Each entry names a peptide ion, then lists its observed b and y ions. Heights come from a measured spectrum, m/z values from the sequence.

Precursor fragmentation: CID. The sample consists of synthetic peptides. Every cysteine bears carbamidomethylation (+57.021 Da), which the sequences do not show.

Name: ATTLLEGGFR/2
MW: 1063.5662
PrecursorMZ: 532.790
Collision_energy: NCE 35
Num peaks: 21
173.092 4 b2
175.119 3 y1
274.140 4 b3
322.187 12 y2
339.682 1 y6^2+
379.209 20 y3
387.224 23 b4
396.224 1 y7^2+
436.230 82 y4
446.748 40 y8^2+
497.272 4 y9^2+
500.308 52 b5
565.273 100 y5
629.350 50 b6
678.357 80 y6
686.372 13 b7
743.393 9 b8
791.441 23 y7
890.462 8 b9
892.489 36 y8
993.536 1 y9

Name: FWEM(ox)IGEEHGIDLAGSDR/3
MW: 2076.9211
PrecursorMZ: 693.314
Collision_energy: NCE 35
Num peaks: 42
253.122 1 y5^2+
290.146 3 y2
334.155 13 b2
367.177 1 y7^2+
377.178 4 y3
423.719 2 y8^2+
434.199 9 y4
452.230 2 y9^2+
463.198 7 b3
505.237 9 y5
520.760 5 y10^2+
585.281 7 y11^2+
588.245 6 b9^2+
610.233 6 b4
618.321 13 y6
649.802 15 y12^2+
673.298 5 b11^2+
678.313 35 y13^2+
723.317 6 b5
730.811 4 b12^2+
733.348 8 y7
734.855 12 y14^2+
780.339 2 b6
787.353 2 b13^2+
808.373 22 y15^2+
822.872 6 b14^2+
846.432 4 y8
851.383 2 b15^2+
872.894 100 y16^2+
894.898 1 b16^2+
903.453 6 y9
909.381 6 b7
952.412 2 b17^2+
965.934 10 y17^2+
1038.424 2 b8
1040.512 2 y10
1169.555 1 y11
1175.483 1 b9
1298.597 1 y12
1345.588 1 b11
1355.619 1 y13
1460.615 1 b12

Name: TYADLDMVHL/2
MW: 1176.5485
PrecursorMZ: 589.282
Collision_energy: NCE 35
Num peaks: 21
265.118 31 b2
269.161 6 y2
336.155 8 b3
364.194 1 y6^2+
368.229 4 y3
421.707 1 y7^2+
451.182 8 b4
457.226 3 y8^2+
499.270 9 y4
523.734 14 b9^2+
538.758 3 y9^2+
564.266 9 b5
614.297 22 y5
679.293 5 b6
727.381 12 y6
810.334 2 b7
842.408 24 y7
909.402 4 b8
913.445 100 y8
1046.461 1 b9
1076.508 1 y9

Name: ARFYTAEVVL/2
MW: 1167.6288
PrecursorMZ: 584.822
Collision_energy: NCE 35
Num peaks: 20
228.146 1 b2
231.170 5 y2
330.239 1 y3
375.214 1 b3
420.206 1 b7^2+
459.281 1 y4
469.740 30 b8^2+
519.274 100 b9^2+
530.318 1 y5
538.277 1 b4
549.303 1 y9^2+
631.366 1 y6
639.325 1 b5
710.362 1 b6
794.429 1 y7
839.405 4 b7
938.473 26 b8
941.498 17 y8
1037.542 4 b9
1097.599 1 y9

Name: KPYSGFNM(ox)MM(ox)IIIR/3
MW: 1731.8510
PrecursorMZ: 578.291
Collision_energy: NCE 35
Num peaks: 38
175.119 17 y1
195.113 1 b3^2+
201.147 8 y3^2+
226.155 8 b2
238.629 1 b4^2+
267.140 4 b5^2+
288.203 32 y2
331.207 12 y5^2+
389.218 13 b3
396.727 18 y6^2+
397.695 16 b7^2+
401.287 64 y3
470.245 31 y7^2+
471.213 65 b8^2+
476.250 17 b4
514.371 100 y4
527.266 31 y8^2+
533.272 15 b5
536.733 34 b9^2+
610.251 33 b10^2+
629.311 10 y10^2+
661.407 98 y5
666.793 35 b11^2+
680.340 35 b6
723.335 24 b12^2+
754.359 46 y12^2+
779.877 16 b13^2+
792.447 53 y6
794.383 36 b7
802.885 12 y13^2+
939.482 9 y7
941.419 15 b8
1053.525 1 y8
1072.459 5 b9
1219.495 1 b10
1332.578 1 b11
1344.647 1 y11
1445.663 1 b12

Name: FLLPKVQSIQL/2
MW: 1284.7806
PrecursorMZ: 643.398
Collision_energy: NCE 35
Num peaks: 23
260.160 26 y2
261.160 52 b2
300.199 1 b5^2+
373.245 2 y3
374.244 39 b3
456.779 8 y8^2+
460.277 5 y4
471.297 1 b4
513.321 35 y9^2+
513.821 15 b9^2+
569.863 10 y10^2+
577.850 70 b10^2+
588.335 7 y5
687.404 1 y6
698.460 6 b6
815.499 1 y7
826.519 18 b7
912.551 100 y8
913.551 38 b8
1025.635 17 y9
1026.635 74 b9
1138.719 1 y10
1154.693 1 b10

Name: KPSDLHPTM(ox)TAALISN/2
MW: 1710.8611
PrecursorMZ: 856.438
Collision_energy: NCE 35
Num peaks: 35
313.187 1 b3
333.177 1 y3
428.214 4 b4
446.261 1 y4
512.250 1 b9^2+
517.298 1 y5
541.298 4 b5
562.774 1 b10^2+
586.292 1 y11^2+
588.335 1 y6
598.292 2 b11^2+
633.811 12 b12^2+
678.357 24 b6
689.383 1 y7
690.353 37 b13^2+
700.348 1 y13^2+
746.895 100 b14^2+
775.410 1 b7
790.411 41 b15^2+
792.390 6 y15^2+
836.418 1 y8
876.457 1 b8
937.466 1 y9
1023.493 2 b9
1034.519 13 y10
1124.541 1 b10
1171.578 2 y11
1195.578 4 b11
1266.615 7 b12
1284.662 6 y12
1379.699 5 b13
1399.689 1 y13
1486.721 3 y14
1492.783 1 b14
1583.773 1 y15

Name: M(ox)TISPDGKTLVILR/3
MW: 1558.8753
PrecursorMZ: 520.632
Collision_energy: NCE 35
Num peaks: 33
175.119 2 y1
201.147 2 y3^2+
249.090 16 b2
288.203 2 y2
307.223 1 y5^2+
357.747 3 y6^2+
362.174 8 b3
401.287 11 y3
421.795 2 y7^2+
423.705 1 b8^2+
449.206 14 b4
450.305 100 y8^2+
474.229 5 b9^2+
500.355 29 y4
507.819 5 y9^2+
546.259 2 b5
580.305 3 b11^2+
599.861 82 y11^2+
613.440 9 y5
636.847 3 b12^2+
656.403 66 y12^2+
661.286 13 b6
693.389 3 b13^2+
706.927 12 y13^2+
714.487 12 y6
718.308 1 b7
842.582 1 y7
846.403 1 b8
899.604 1 y8
947.450 1 b9
1060.534 1 b10
1111.683 1 y10
1159.603 1 b11

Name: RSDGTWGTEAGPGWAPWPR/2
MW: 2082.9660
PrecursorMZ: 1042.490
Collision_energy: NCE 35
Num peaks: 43
359.167 26 b3
416.189 1 b4
458.251 2 y3
512.262 1 y9^2+
517.237 2 b5
531.236 1 b10^2+
555.304 12 y4
608.273 3 b12^2+
612.301 1 y11^2+
626.341 10 y5
636.784 1 b13^2+
691.336 2 y13^2+
703.316 5 b6
760.337 4 b7
765.342 3 b15^2+
784.376 3 y14^2+
812.420 8 y6
813.868 6 b16^2+
861.385 3 b8
863.410 4 y16^2+
920.924 6 y17^2+
964.440 10 y18^2+
966.494 15 y8
990.428 33 b9
1023.516 36 y9
1061.465 6 b10
1094.553 45 y10
1118.486 9 b11
1215.539 3 b12
1223.596 10 y11
1272.560 8 b13
1324.643 6 y12
1381.665 11 y13
1458.640 11 b14
1529.677 27 b15
1567.744 6 y14
1626.729 2 b16
1668.792 3 y15
1725.813 100 y16
1812.809 9 b17
1840.840 7 y17
1909.862 5 b18
1927.872 9 y18

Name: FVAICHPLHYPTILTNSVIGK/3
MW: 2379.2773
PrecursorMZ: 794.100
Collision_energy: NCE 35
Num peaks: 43
247.144 6 b2
252.163 1 y5^2+
309.184 1 y6^2+
317.218 5 y3
318.181 11 b3
413.207 1 b7^2+
416.250 3 y8^2+
416.287 3 y4
431.265 5 b4
469.749 3 b8^2+
503.319 6 y5
523.316 1 y10^2+
538.279 46 b9^2+
571.843 60 y11^2+
591.296 6 b5
617.362 12 y6
619.811 100 b10^2+
653.374 37 y12^2+
668.337 13 b11^2+
718.409 55 y7
718.861 55 b12^2+
721.904 9 y13^2+
728.355 18 b6
825.408 1 b7
826.972 35 y15^2+
831.493 54 y8
831.945 54 b14^2+
882.469 30 b15^2+
939.490 35 b16^2+
944.578 20 y9
1032.059 66 y18^2+
1045.625 14 y10
1075.551 28 b9
1117.593 9 b20^2+
1142.678 97 y11
1238.614 49 b10
1305.741 8 y12
1335.667 1 b11
1442.800 1 y13
1549.798 1 b13
1555.884 1 y14
1652.937 2 y15
1763.930 1 b15

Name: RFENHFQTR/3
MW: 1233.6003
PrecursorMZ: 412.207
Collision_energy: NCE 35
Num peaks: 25
175.119 5 y1
202.616 1 y3^2+
217.113 1 b3^2+
276.150 25 y4^2+
276.167 25 y2
304.177 3 b2
342.664 81 b5^2+
344.680 24 y5^2+
401.701 56 y6^2+
404.225 76 y3
416.198 3 b6^2+
433.219 30 b3
466.223 2 y7^2+
480.228 12 b7^2+
530.752 3 b8^2+
539.757 8 y8^2+
547.262 46 b4
551.294 100 y4
684.321 24 b5
688.353 1 y5
802.395 1 y6
831.390 1 b6
931.438 1 y7
959.448 1 b7
1078.506 1 y8

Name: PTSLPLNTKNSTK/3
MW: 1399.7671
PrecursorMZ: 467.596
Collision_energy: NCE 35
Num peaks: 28
147.113 2 y1
168.100 1 y3^2+
199.108 9 b2
225.121 1 y4^2+
248.160 2 y2
286.140 2 b3
289.169 1 y5^2+
339.693 3 y6^2+
396.714 5 y7^2+
399.224 5 b4
449.235 9 y4
453.256 2 y8^2+
476.777 1 b9^2+
496.277 6 b5
501.783 51 y9^2+
558.325 8 y10^2+
577.314 4 b11^2+
577.330 4 y5
601.841 100 y11^2+
609.361 7 b6
652.364 58 y12^2+
678.378 4 y6
723.404 1 b7
792.421 5 y7
824.451 1 b8
905.505 1 y8
952.546 1 b9
1002.558 4 y9

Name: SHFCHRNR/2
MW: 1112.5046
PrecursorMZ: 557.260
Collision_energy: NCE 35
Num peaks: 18
175.119 15 y1
225.098 32 b2
289.162 9 y2
335.132 5 b5^2+
372.167 23 b3
413.182 6 b6^2+
445.214 34 y6^2+
445.263 34 y3
470.204 14 b7^2+
513.744 100 y7^2+
532.197 21 b4
582.322 14 y4
669.256 7 b5
742.353 10 y5
825.357 10 b6
889.421 5 y6
939.400 20 b7
1026.480 1 y7

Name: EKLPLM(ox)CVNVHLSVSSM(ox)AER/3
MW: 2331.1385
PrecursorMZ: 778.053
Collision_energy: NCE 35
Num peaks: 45
234.644 3 b4^2+
258.145 11 b2
291.186 1 b5^2+
304.162 1 y2
305.137 1 y5^2+
348.653 2 y6^2+
371.229 53 b3
375.199 5 y3
398.187 3 y7^2+
468.282 6 b4
494.254 2 b8^2+
498.245 20 y9^2+
522.234 4 y4
551.275 4 b9^2+
566.774 30 y10^2+
581.366 8 b5
600.809 12 b10^2+
609.266 11 y5
616.309 16 y11^2+
669.339 41 b11^2+
673.330 18 y12^2+
696.298 47 y6
722.864 10 y13^2+
725.881 21 b12^2+
728.401 6 b6
769.397 100 b13^2+
795.367 19 y7
802.880 23 y14^2+
818.931 19 b14^2+
862.447 11 b15^2+
882.399 73 y8
888.432 2 b7
905.963 6 b16^2+
932.939 11 y16^2+
979.481 4 b17^2+
987.500 8 b8
995.483 31 y9
1079.521 10 b19^2+
1102.055 5 y19^2+
1132.542 11 y10
1200.612 9 b10
1231.610 2 y11
1337.670 1 b11
1345.653 3 y12
1450.755 1 b12